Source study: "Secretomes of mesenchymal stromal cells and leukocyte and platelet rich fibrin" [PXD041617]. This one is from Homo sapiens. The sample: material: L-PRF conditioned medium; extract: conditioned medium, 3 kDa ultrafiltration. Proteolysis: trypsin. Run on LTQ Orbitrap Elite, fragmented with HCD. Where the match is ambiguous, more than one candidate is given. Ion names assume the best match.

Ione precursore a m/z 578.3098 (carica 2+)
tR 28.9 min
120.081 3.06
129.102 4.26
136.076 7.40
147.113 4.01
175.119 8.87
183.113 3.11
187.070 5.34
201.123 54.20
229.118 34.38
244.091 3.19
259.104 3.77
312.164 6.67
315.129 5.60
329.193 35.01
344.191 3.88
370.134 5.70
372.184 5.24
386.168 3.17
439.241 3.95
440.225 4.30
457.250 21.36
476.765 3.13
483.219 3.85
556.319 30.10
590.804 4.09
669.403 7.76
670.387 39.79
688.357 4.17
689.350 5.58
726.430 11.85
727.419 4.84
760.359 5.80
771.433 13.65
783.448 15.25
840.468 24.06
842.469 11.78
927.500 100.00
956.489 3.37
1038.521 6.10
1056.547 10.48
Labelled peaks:
* 927.500 = y10
* 201.123 = a2
* 329.193 = y3
* 229.118 = b2
* 556.319 = y5
* 840.468 = y9
* 457.250 = y4
* 783.448 = y8
* 726.430 = y7
* 1056.547 = y11
* 175.119 = y1
* 669.403 = y6
* 312.164 = y3-NH3
* 440.225 = y4-NH3
* 439.241 = y4-H2O
* 259.104 = int. SGGG
Plausible peptides: {"VESGGGLVQPGR": "99%"}
Formula: C48H82N16O17 | Error: +0.6 ppm | Intensity explained: 70% | Precursor neutral mass: 1154.605 Da